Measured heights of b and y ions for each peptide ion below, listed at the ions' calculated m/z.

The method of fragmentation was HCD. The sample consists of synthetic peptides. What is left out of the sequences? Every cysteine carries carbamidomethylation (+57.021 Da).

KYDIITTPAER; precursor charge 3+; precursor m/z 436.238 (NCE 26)
175.12/7 y1
236.63/49 y4(2+)
287.15/4 y5(2+)
304.16/3 y2
367.71/2 b6(2+)
375.20/15 y3
407.19/4 b3
472.25/100 y4
520.28/35 b4
573.30/15 y5
633.36/16 b5
674.35/23 y6
734.41/7 b6
835.46/3 b7

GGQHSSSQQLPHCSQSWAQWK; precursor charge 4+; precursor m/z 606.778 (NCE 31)
115.05/3 b2
147.11/16 y1
243.11/2 b3
266.65/3 y4(2+)
321.14/5 b7(2+)
333.19/60 y2
359.69/5 y5(2+)
380.17/16 b4
385.16/25 b8(2+)
403.20/3 y6(2+)
449.19/27 b9(2+)
461.25/18 y3
467.20/17 b5
505.74/8 b10(2+)
532.29/100 y4
554.23/15 b6
569.58/3 b16(3+)
590.76/2 y9(2+)
622.79/4 b12(2+)
641.26/18 b7
653.30/3 y16(3+)
655.29/3 b18(3+)
659.29/35 y10(2+)
702.81/8 b13(2+)
707.82/70 y11(2+)
718.37/40 y5
746.32/22 b14(2+)
764.36/11 y12(2+)
769.32/21 b8
805.40/43 y6
810.35/20 b15(2+)
828.39/7 y13(2+)
853.87/17 b16(2+)
897.38/32 b9
979.45/2 y16(2+)
1010.47/21 b10
1020.49/7 y8
1180.52/15 y9
1414.63/4 y11

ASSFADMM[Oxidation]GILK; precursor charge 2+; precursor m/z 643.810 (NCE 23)
147.11/18 y1
159.08/16 b2
246.11/5 b3
260.20/27 y2
373.28/3 y3
393.18/13 b4
430.30/12 y4
447.72/3 y8(2+)
464.21/15 b5
521.26/22 y9(2+)
564.78/60 y10(2+)
577.34/14 y5
579.24/7 b6
608.29/14 y11(2+)
708.38/21 y6
710.28/2 b7
823.41/75 y7
857.32/4 b8
894.44/100 y8
914.34/2 b9
1027.42/10 b10
1041.51/30 y9
1128.54/26 y10
1140.51/7 b11
1215.57/1 y11

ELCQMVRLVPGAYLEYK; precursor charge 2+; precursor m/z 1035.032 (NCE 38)
147.11/61 y1
243.13/20 b2
310.18/100 y2
403.16/7 b3
439.22/19 y3
515.76/17 b8(2+)
531.22/6 b4
552.30/19 y4
565.30/9 b9(2+)
662.26/9 b5
677.85/2 b12(2+)
715.37/7 y5
761.33/2 b6
843.42/2 y7
917.43/31 b7
940.48/26 y8
1030.52/34 b8
1129.59/88 b9
1283.66/10 b11
1308.73/7 y11
1354.70/34 b12
1517.76/25 b13
1759.89/11 b15

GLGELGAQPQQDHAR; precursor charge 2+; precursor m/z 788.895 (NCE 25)
175.12/5 y1
228.13/2 b3
246.16/3 y2
357.18/11 b4
383.21/8 y3
470.26/10 b5
498.24/2 y4
527.28/2 b6
554.27/11 y10(2+)
598.32/9 b7
610.81/23 y11(2+)
626.30/3 y5
675.33/3 y12(2+)
703.84/20 y13(2+)
726.38/41 b8
754.36/1 y6
851.41/100 y7
979.47/22 y8
1050.51/12 y9
1107.53/39 y10
1194.57/2 b12
1220.61/10 y11
1331.63/2 b13
1402.67/2 b14

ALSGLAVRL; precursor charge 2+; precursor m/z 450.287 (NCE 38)
132.10/3 y1
185.13/23 b2
288.20/5 y2
329.18/18 b4
387.27/8 y3
458.31/35 y4
571.39/10 y5
628.41/28 y6
715.45/100 y7
828.53/2 y8

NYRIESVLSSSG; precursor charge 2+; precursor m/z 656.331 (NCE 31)
163.07/52 y2
250.10/20 y3
278.11/2 b2
337.14/13 y4
382.19/5 b6(2+)
431.72/14 b7(2+)
434.21/7 b3
450.22/7 y5
488.27/12 b8(2+)
531.78/11 b9(2+)
547.30/4 b4
676.34/16 b5
763.37/21 b6
862.44/100 b7
975.53/69 b8
1034.55/10 y10
1062.56/36 b9
1149.59/14 b10